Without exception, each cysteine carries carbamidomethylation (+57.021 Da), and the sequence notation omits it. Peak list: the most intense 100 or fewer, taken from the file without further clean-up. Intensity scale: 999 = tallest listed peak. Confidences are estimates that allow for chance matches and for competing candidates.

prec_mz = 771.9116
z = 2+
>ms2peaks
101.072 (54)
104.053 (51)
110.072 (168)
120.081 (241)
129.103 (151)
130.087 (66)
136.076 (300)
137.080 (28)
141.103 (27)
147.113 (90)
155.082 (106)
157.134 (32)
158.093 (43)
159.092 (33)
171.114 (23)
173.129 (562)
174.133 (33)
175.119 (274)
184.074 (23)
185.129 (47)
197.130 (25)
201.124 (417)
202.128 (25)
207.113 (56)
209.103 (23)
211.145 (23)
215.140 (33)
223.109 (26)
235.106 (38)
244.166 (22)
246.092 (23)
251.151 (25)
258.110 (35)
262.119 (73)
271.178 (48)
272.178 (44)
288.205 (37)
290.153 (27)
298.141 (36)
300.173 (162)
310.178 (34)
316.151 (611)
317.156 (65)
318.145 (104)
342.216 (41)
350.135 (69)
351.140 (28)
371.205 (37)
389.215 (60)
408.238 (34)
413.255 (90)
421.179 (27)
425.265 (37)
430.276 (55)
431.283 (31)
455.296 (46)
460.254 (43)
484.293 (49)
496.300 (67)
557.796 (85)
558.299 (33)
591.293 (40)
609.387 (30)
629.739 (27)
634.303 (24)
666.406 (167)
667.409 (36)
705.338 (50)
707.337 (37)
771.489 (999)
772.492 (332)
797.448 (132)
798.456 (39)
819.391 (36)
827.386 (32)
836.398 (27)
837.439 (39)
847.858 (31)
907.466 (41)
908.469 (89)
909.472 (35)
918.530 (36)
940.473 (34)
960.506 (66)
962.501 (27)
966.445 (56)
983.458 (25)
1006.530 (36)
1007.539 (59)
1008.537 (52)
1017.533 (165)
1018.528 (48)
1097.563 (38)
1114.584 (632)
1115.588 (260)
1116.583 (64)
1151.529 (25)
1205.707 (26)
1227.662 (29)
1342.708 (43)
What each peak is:
- 1114.584: y10
- 316.151: b3
- 173.129: a2
- 201.124: b2
- 136.076: immonium Y
- 175.119: y1
- 1115.588: y10 iso1
- 110.072: immonium H
- 666.406: y6
- 1017.533: y9
- 797.448: y7
- 155.082: internal-PG
- 318.145: internal-PGY
- 557.796: y10++
- 496.300: y4
- 960.506: y8
- 317.156: b3 iso1
- 1116.583: y10 iso2
- 104.053: immonium M
- 271.178: y2-NH3
- 1018.528: y9 iso1
- 185.129: internal-IA
- 158.093: y1-NH3
- 1342.708: y12
- 798.456: y7 iso1
- 1097.563: y10-NH3
- 425.265: y3
- 288.205: y2
- 298.141: b3-H2O
- 667.409: y6 iso1
- 408.238: y3-NH3
- 558.299: y10++ iso1
- 174.133: a2 iso1
- 157.134: internal-IA-CO
- 609.387: y5
- 1227.662: y11
- 137.080: immonium Y iso1
- 202.128: b2 iso1
- 251.151: internal-HL
- 171.114: internal-GI
- 211.145: internal-LP
- 209.103: internal-AH
Assignment: TVDLPGYMGIAHLR, high, 99%
PTMs: none; Elemental formula: C69H111N19O19S; Monoisotopic mass: 1541.8024 Da; Mass error: +4.0 ppm; Intensity explained: 56%; Bond coverage: 12 of 13; Protein: Amidophosphoribosyltransferase (ad-7, F5HFP2); Protein positions: 66-79; Taxon: Neurospora crassa; Observed mass: 1541.809 Da; Residues the ladder does not order: T1-V2

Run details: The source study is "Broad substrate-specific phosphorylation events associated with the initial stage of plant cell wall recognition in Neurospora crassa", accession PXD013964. Sampled organism(s): Neurospora crassa. The sample: strain: FGSC 2489; genotype: wild type; medium: Vogel's salts, pre-grown on 2% sucrose; treatment: D-galacturonic acid + L-rhamnose; dose: 1 mM each; time: 2 minute. The digest was prepared with trypsin. Mass spectrometer used: Q Exactive.